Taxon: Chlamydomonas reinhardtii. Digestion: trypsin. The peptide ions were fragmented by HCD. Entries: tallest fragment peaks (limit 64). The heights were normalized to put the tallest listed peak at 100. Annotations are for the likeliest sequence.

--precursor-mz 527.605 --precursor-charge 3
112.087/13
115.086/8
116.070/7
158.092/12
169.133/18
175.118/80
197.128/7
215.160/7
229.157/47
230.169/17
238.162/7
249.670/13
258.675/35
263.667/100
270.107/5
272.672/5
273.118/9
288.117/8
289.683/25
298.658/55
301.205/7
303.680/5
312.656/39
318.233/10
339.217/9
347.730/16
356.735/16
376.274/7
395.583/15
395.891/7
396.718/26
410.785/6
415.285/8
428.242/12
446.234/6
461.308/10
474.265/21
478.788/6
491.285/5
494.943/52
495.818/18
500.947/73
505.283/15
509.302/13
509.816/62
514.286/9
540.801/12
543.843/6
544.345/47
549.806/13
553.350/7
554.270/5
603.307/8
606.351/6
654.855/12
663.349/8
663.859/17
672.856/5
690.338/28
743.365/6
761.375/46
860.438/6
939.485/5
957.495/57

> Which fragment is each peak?
175.118 y1+, 474.265 y4+, 603.307 y5+, 690.338 y6+, 761.375 y7+, 860.438 y8+, 957.495 y9+, 301.205 b1+, 229.157 b2++, 312.656 b3++, 446.234 b6++, 554.270 b8++, 158.092 y1-NH3+, 273.118 y2-NH3+, 743.365 y7-H2O+, 939.485 y9-H2O+, 263.667 b3-H3PO4++, 505.283 b8-H3PO4++, 540.801 b9-H3PO4++, 654.855 b11-H3PO4++, 494.943 p-H3PO4+++, 169.133 int. PV-CO, 197.128 int. PV, 270.107 int. ASE-H2O, 288.117 int. ASE, 112.087 Imm-R-NH3, 230.169 intact tag

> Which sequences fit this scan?
[TMT6plex]-ARS[Phospho]PVASEALDR
Est. probability: 0.99

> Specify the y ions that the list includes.
y1, y4, y5, y6, y7, y8 and y9.